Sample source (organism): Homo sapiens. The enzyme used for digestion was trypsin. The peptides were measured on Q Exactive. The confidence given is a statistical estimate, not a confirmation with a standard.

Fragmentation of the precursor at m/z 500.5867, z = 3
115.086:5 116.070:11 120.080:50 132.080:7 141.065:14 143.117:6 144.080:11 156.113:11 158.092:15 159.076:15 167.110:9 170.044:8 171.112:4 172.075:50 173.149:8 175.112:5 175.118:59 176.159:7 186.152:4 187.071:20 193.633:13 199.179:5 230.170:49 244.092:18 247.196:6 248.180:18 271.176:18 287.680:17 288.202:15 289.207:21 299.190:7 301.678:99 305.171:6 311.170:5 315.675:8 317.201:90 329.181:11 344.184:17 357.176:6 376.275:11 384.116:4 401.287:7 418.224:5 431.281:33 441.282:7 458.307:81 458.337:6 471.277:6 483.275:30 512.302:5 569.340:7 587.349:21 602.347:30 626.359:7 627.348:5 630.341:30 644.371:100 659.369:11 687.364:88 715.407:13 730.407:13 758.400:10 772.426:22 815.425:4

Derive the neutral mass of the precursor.
Take the m/z, subtract 1.00728, multiply what remains by 3, and you get 1498.738 Da.

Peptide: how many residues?
The peptide has 12 residues.

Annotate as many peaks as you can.
y1 +R 175.12 | y2 +L 288.20 | y3 +L 401.29 | y4 +G 458.31 | y5 +E 587.35 | y6 +G 644.37 | y7 +A 715.41 | y8 +G 772.43 | b1 +[TMT6plex]-S 317.20 | y1-NH3 158.09 | y2-NH3 271.18 | y4-NH3 441.28 | y5-H2O 569.34 | y6-H2O 626.36 | y6-NH3 627.35 | b3-H3PO4 483.28 | b4-H3PO4 630.34 | b5-H3PO4 687.36 | b6-H3PO4 758.40 | b7-H3PO4 815.43 | a1 289.21 | GL-CO internal 143.12 | GE-CO internal 159.08 | GL internal 171.11 | GE internal 187.07 | GEG internal 244.09 | GEGL internal 357.18 | imm. F 120.08 | tag ion 230.17

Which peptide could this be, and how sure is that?
[TMT6plex]-SPS[Phospho]FGAGEGLLR, probability 0.95; or [TMT6plex]-S[Phospho]PSFGAGEGLLR, probability 0.05
Positional isomers that this scan does not fully resolve.

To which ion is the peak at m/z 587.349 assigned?
The signal at m/z 587.349 corresponds to y5, namely the last 5 residues (EGLLR), charge 1+.

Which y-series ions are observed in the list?
y1, y2, y3, y4, y5, y6, y7 and y8.